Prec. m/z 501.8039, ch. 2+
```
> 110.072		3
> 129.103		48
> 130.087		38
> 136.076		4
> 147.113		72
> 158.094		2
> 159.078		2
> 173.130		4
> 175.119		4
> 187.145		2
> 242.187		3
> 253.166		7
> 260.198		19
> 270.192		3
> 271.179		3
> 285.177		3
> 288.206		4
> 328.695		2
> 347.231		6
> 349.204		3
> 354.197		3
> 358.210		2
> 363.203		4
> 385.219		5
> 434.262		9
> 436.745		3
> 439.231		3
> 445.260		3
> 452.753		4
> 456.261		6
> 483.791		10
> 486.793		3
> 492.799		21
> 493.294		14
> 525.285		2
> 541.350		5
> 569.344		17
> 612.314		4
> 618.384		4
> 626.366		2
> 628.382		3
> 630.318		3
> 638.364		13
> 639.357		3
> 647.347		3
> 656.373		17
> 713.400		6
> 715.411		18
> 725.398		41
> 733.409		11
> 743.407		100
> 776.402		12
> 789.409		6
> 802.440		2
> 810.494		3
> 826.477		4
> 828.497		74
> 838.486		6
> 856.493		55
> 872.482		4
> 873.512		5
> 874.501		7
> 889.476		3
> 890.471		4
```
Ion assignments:
147.113  y1
260.198  y2
347.231  y3
434.262  y4
618.384  y6
733.409  y7
445.260  y8^2
270.192  b2
385.219  b3
456.261  b4
569.344  b5
285.177  b5^2
656.373  b6
328.695  b6^2
743.407  b7
856.493  b8
129.103  y1-H2O
130.087  y1-NH3
242.187  y2-H2O
872.482  y8-NH3
436.745  y8-NH3^2
253.166  b2-NH3
439.231  b4-NH3
638.364  b6-H2O
639.357  b6-NH3
725.398  b7-H2O
363.203  b7-H2O^2
838.486  b8-H2O
541.350  a5
628.382  a6
715.411  a7
828.497  a8
492.799  precursor-H2O^2
493.294  precursor-NH3^2
Sequence: IRDAISSIK
P(correct): 0.99
Formula: C43H79N13O14
Error: +6.3 ppm
Explained intensity: 84%
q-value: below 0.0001
Source protein: A-type ATP synthase subunit F (atpF, Q6LYE8)
Taxon: Methanococcus maripaludis
Observed mass: 1001.593 Da

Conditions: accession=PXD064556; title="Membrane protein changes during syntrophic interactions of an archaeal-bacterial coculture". Organisms in this study: Nitratidesulfovibrio vulgaris str. Hildenborough and Methanococcus maripaludis S2. Sample conditions: material: whole cells; medium: CCMA medium, anaerobic, 37 °C; time: stationary phase. For digestion, trypsin was used. Spectra were acquired by HCD fragmentation; the instrument was Orbitrap Exploris 480.